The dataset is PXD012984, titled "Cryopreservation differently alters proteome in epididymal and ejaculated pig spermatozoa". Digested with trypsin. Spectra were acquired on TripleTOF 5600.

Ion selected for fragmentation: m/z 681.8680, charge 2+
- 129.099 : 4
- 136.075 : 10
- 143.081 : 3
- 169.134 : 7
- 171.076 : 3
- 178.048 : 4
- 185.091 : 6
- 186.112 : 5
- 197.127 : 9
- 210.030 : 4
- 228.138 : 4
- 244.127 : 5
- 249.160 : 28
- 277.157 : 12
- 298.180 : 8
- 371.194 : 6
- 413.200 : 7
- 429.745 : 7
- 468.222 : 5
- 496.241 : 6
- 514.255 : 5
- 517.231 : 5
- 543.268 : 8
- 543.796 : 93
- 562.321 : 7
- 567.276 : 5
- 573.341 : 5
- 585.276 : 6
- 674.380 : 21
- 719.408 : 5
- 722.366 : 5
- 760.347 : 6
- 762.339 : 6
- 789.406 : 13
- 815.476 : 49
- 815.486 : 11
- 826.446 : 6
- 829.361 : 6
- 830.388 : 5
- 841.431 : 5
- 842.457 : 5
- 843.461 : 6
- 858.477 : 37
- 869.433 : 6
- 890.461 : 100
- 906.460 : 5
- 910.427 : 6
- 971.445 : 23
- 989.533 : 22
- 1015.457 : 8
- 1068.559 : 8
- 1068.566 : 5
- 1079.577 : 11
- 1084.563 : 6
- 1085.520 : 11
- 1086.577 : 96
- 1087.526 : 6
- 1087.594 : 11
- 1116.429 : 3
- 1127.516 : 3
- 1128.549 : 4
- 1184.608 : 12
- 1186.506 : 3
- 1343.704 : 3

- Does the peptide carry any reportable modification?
  No modifications to list.

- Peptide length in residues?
  12 residues in total.

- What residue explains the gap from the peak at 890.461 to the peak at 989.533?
  Subtraction gives 99.072, which matches the residue mass of valine (V) (99.068).

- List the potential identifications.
    YLPVTDTAQLNK, 99%

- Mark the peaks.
  immonium Y	136.075
int LN	228.138
y2-NH3	244.127
a2	249.160
b2	277.157
int PVT	298.180
int PVTDT	514.255
y10 2+	543.796
y5	573.341
y6	674.380
y7	789.406
y8	890.461
y9	989.533
y10-H2O	1068.566
b10-H2O	1084.563
y10	1086.577

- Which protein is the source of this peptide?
  Dynein axonemal heavy chain 17 (DNAH17, A0A8D0VEH4), residues 2742 to 2753 (not unique: other genes encoding it, 7).

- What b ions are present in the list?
  b2.

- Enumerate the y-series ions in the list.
  y5, y6, y7, y8, y9 and y10.

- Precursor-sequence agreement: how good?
  The theoretical m/z is 681.8668, which gives an error of +1.7 ppm.